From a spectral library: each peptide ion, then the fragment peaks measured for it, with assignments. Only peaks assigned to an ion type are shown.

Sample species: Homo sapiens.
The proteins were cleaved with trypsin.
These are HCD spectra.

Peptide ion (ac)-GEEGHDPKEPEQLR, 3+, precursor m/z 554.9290
```
[158.092, 4] [y1-NH3]
[167.093, 8] [internal-GH-CO]
[175.119, 32] [y1]
[195.088, 9] [internal-GH]
[199.108, 4] [internal-EP-CO]
[201.087, 35] [a2]
[209.091, 5] [internal-EP-H2O]
[211.071, 6] [b2-H2O]
[226.155, 26] [internal-PK]
[227.103, 9] [internal-EP]
[229.082, 12] [b2]
[240.134, 6] [internal-KE-H2O]
[253.094, 22] [internal-HD]
[258.145, 4] [internal-KE]
[310.115, 21] [internal-GHD]
[321.682, 15] [y5²⁺]
[324.130, 6] [internal-EGH]
[337.188, 6] [internal-PKE-H2O]
[355.161, 8] [internal-PEQ]
[355.198, 18] [internal-PKE]
[416.262, 16] [y3]
[439.157, 15] [internal-EGHD]
[450.252, 8] [y7²⁺]
[498.778, 13] [y8²⁺]
[524.211, 6] [a5]
[545.305, 13] [y4]
[552.205, 7] [b5]
[625.328, 7] [y5-NH3]
[642.357, 100] [y5]
[649.222, 12] [b6-H2O]
[667.233, 30] [b6]
[708.850, 5] [y12-H2O²⁺]
[753.391, 7] [y6-H2O]
[771.399, 42] [y6]
[899.498, 16] [y7]
[996.548, 27] [y8]
```
Confidence: 99%